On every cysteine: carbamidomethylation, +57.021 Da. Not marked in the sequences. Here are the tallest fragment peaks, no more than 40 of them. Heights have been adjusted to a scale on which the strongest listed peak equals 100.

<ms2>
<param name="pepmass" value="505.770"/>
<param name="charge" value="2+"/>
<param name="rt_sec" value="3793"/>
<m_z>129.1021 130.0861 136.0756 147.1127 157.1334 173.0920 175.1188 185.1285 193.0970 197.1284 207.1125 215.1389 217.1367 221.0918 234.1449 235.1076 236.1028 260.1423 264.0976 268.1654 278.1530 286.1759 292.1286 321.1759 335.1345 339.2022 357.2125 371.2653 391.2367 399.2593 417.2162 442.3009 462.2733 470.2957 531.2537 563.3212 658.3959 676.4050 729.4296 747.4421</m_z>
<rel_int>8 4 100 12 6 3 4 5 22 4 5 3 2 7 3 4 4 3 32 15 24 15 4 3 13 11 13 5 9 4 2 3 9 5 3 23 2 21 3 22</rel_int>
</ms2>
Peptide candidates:
- [Carbamyl]-GYALTAIMK, probability 80%
- [Carbamyl]-GYALTALMK, probability 20%
Observed mass: 1009.525 Da
Fragment matches (best match): 147.1127 y1 +K, 278.1530 y2 +M, 391.2367 y3 +I, 462.2733 y4 +A, 563.3212 y5 +T, 676.4050 y6 +L, 747.4421 y7 +A, 264.0976 b2 +[Carbamyl]-GY, 335.1345 b3 +A, 129.1021 y1-H2O, 130.0861 y1-NH3, 260.1423 y2-H2O, 658.3959 y6-H2O, 729.4296 y7-H2O, 531.2537 b5-H2O, 236.1028 a2, 157.1334 AL-CO internal, 173.0920 TA internal, 185.1285 AL internal, 197.1284 LT-H2O internal, 207.1125 YA-CO internal, 215.1389 LT internal, 235.1076 YA internal, 268.1654 ALT-H2O internal, 286.1759 ALT internal, 357.2125 ALTA internal, 399.2593 LTAI internal, 417.2162 TAIM internal, 136.0756 imm Y

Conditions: The sample under study is from Homo sapiens. Recorded for this sample: clinical group: histologically normal; time: adult; material: CD4+ T cells; extract: basic reversed-phase peptide fractionation; method: basic reversed-phase fractionation, LTQ Orbitrap Elite; fraction: 19. The proteins underwent trypsin digestion. The spectra were recorded with HCD fragmentation.